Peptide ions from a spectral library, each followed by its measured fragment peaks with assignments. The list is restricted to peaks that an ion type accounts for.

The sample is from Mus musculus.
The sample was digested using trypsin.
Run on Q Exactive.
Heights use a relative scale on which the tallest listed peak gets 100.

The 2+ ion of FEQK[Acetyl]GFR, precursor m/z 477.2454
(120.081,100) <F immonium>
(126.091,46) <K(ac)-NH3 immonium>
(175.119,18) <y1>
(249.123,47) <a2>
(379.208,35) <y3>
(405.177,10) <b3>
(549.309,16) <y4>
(677.372,56) <y5>
(806.414,17) <y6>
Probability: 99%